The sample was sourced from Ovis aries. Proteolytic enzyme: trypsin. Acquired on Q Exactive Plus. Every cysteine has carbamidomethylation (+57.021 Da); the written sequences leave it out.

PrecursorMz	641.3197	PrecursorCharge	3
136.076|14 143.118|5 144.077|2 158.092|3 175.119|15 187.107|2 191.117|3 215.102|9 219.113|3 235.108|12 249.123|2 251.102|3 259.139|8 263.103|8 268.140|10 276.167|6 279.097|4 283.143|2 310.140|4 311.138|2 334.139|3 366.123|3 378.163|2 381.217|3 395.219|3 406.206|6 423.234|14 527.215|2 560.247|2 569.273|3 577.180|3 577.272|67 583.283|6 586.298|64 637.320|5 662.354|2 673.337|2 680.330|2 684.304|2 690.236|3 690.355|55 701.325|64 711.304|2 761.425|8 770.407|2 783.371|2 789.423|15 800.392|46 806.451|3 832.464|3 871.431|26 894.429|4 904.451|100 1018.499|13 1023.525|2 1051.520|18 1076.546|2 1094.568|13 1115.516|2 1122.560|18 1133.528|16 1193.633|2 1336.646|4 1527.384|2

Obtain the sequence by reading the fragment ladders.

Precursor (3+) at m/z 641.3197: neutral mass 1920.937 Da.

y ladder, starting at 19.018 for water plus a proton, read from the C-terminus:
y1 175.119: +156.101 = R
y2 276.167: +101.048 = T
y3 423.234: +147.067 = F
y4 586.298: +163.064 = Y
y5 701.325: +115.027 = D
y6 800.392: +99.067 = V
y7 871.431: +71.039 = A
y8 1018.499: +147.068 = F
y9 1133.528: +115.029 = D
From the last y ion up to MH+: 788.42 = residues left unassigned

Starting from a proton (1.007), the b series reads from the N-terminus:
b? 268.140: +267.133 = residues left unassigned
b? 577.272: +309.132 = residues left unassigned
b? 690.355: +113.083 = L/I
b? 789.423: +99.068 = V
b? 904.451: +115.028 = D
b? 1051.520: +147.069 = F
b? 1122.560: +71.040 = A
b? 1336.646: +214.086 = a gap consistent with D + V

What the steps support is <267.133><309.132>LVDFAVDYFTR; they leave the rest open. L is written for L/I.

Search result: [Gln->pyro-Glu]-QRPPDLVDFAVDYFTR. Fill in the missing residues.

Gap 267.133 -> [Gln->pyro-Glu]-QR (267.133)
Gap 309.132 -> PPD (309.132)
The whole peptide comes to 1920.937 Da, against 1920.937 measured.

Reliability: 0.99
Marked peaks: Y immonium = 136.08, y1-NH3+ = 158.09, y1+ = 175.12, internal-VD-CO = 187.11, internal-FA-CO = 191.12, internal-VD = 215.10, internal-FA = 219.11, internal-DF-CO = 235.11, internal-FT = 249.12, internal-DY-CO = 251.10, y2-NH3+ = 259.14, internal-DF = 263.10, b2+ = 268.14, y2+ = 276.17, internal-DY = 279.10, internal-YF-CO = 283.14, internal-PPD = 310.14, internal-YF = 311.14, internal-DFA = 334.14, internal-VDY = 378.16, b7++ = 395.22, y3-NH3+ = 406.21, y3+ = 423.23, internal-DYFT = 527.22, b5-NH3+ = 560.25, y4-NH3+ = 569.27, b5+ = 577.27, y4+ = 586.30, internal-PPDLVD = 637.32, y11++ = 673.34, y5-NH3+ = 684.30, b6+ = 690.36, y5+ = 701.33, a7+ = 761.43, y6-NH3+ = 783.37, b7+ = 789.42, y6+ = 800.39, y7+ = 871.43, b8+ = 904.45, y8+ = 1018.50, a9+ = 1023.53, b9+ = 1051.52, a10+ = 1094.57, y9-H2O+ = 1115.52, b10+ = 1122.56, y9+ = 1133.53, b12+ = 1336.65